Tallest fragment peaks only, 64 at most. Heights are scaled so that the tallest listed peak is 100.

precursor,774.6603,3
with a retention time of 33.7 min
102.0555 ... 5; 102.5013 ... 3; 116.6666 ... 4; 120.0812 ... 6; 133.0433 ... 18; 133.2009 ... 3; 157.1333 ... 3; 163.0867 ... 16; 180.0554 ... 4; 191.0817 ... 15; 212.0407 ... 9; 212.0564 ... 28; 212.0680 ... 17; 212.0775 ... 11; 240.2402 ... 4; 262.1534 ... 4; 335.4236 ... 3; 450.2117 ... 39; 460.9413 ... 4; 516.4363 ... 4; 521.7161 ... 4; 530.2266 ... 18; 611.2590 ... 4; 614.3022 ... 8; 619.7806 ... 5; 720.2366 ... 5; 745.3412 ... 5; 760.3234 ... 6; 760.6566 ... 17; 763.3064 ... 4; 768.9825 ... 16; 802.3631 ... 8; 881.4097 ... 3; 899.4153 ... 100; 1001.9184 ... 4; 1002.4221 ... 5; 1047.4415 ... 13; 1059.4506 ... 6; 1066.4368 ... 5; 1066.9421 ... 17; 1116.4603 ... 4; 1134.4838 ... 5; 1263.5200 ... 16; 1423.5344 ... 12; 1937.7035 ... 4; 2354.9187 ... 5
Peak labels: y2 +SR 262.1534; y5 +NTH 614.3022; y6 +M 745.3412; y7 +G 802.3631; y8 +P 899.4153; y8 2+ 450.2117; y9 +C[+57.0215] 1059.4506; y9 2+ 530.2266; y17 2+ 1001.9184; y18 2+ +E 1066.4368; b1 +[+43.0058]-F 191.0817; b8 1047.4415; b9 +S 1134.4838; b10 +E 1263.5200; b11 +C[+57.0215] 1423.5344; y8-H2O 881.4097; y9-NH3 2+ 521.7161; b9-H2O 1116.4603; a1 163.0867; precursor-NH3 3+ 768.9825; imm. E 102.0555; imm. F 120.0812; imm. C(cam) 133.0433; y17 2+ 13C 1002.4221
Suggested sequence: [+43.0058]-FEEQNRAESEC[+57.0215]PGMNTHSR (prob. 0.99)
Mods: carbamylation on the N-terminus and carbamidomethylation on C11
Theoretical neutral mass: 2320.9549 Da
Precursor mass error: +1.8 ppm
Explained intensity: 67%
Bond coverage: 10 of 18
Protein: Microphthalmia-associated transcription factor (MITF, O75030)
Position in protein: 199-217
Taxon: Homo sapiens

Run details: The sample originates from Homo sapiens. Sample details: strain: U2OS; material: cells; method: Q Exactive HF; fraction: F1. The digest was prepared with trypsin. Fragmentation used: HCD.